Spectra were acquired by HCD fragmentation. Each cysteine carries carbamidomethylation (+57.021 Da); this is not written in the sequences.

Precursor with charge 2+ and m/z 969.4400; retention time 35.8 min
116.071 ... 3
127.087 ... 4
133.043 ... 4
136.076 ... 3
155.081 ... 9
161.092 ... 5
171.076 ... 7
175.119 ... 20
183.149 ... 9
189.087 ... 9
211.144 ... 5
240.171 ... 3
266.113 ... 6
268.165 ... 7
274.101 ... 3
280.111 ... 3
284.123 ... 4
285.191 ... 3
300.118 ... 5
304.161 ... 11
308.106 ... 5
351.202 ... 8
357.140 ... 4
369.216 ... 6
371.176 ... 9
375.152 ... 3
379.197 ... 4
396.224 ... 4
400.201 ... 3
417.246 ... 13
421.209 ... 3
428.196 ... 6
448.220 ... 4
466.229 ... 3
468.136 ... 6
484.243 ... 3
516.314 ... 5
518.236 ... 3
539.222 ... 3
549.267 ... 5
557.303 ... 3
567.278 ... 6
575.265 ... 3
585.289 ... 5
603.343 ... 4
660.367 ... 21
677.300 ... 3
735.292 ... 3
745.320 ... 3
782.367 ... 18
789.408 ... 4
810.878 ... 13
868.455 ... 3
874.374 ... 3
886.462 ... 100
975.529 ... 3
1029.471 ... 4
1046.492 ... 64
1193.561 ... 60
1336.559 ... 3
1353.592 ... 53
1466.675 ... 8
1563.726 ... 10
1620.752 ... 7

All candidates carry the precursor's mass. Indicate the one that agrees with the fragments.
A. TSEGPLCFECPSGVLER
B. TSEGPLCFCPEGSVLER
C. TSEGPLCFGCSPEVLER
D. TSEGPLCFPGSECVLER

TSEGPLCFCPEGSVLER, candidate B.

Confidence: 99%
Marked peaks: 175.119 y1 | 304.161 y2 | 417.246 y3 | 516.314 y4 | 603.343 y5 | 660.367 y6 | 789.408 y7 | 886.462 y8 | 1046.492 y9 | 1193.561 y10 | 1353.592 y11 | 677.300 y11²⁺ | 1466.675 y12 | 1563.726 y13 | 782.367 y13²⁺ | 1620.752 y14 | 810.878 y14²⁺ | 189.087 b2 | 375.152 b4 | 585.289 b6 | 745.320 b7 | 868.455 y8-H2O | 1029.471 y9-NH3 | 1336.559 y11-NH3 | 171.076 b2-H2O | 300.118 b3-H2O | 357.140 b4-H2O | 567.278 b6-H2O | 874.374 b8-H2O | 161.092 a2 | 127.087 internal GP-CO | 155.081 internal GP | 183.149 internal PL-CO | 211.144 internal PL | 266.113 internal EGP-H2O | 268.165 internal GPL | 274.101 internal SEG | 280.111 internal CF-CO | 284.123 internal EGP | 308.106 internal CF | 371.176 internal PLC | 428.196 internal GPLC | 468.136 internal CFC | 133.043 imm C(cam)